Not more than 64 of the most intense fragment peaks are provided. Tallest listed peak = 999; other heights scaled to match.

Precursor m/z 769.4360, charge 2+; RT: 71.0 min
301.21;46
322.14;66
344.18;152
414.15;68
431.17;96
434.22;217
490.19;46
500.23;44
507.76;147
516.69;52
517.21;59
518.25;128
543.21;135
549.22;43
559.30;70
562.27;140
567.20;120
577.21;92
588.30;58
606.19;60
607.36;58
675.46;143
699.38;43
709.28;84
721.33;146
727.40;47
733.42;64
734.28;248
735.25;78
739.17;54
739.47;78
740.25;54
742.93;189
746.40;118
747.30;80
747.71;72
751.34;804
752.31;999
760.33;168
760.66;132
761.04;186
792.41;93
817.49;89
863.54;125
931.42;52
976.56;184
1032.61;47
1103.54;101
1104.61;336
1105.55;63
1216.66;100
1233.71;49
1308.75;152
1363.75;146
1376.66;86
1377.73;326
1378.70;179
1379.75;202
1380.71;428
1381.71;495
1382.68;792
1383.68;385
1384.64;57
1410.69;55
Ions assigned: {"322.14": "y2", "434.22": "b1", "562.27": "b2", "675.46": "b3", "721.33": "y6", "746.40": "b4", "760.33": "parent-H2O 2+", "792.41": "y7", "817.49": "b5", "863.54": "y8", "931.42": "b6", "976.56": "y9", "1032.61": "b7", "1103.54": "b8", "1104.61": "y10", "1105.55": "y10 M+1", "1216.66": "b9", "1363.75": "b10"}
Call: [TMTpro]-EQLAANTALFR (confidence 0.99)
Modified residues: a TMTpro tag on the N-terminus | Formula: C62[13C]7H113N17[15N]2O20 | Monoisotopic mass: 1536.8585 Da | Bonds covered: 10 of 10 | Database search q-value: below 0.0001 | Taxon: Streptomyces formicae | Measured neutral mass: 1536.857 Da | Order not fixed by the main ion series: none

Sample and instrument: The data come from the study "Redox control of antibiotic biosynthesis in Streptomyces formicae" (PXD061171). The biological material was derived from Streptomyces formicae. Sample details: material: whole-cell biomass; medium: SFM agar; time: 5 days growth. Proteins were cut into peptides with trypsin. Acquired on Orbitrap Eclipse with CID. Fragment tolerance: 0.5 m/z.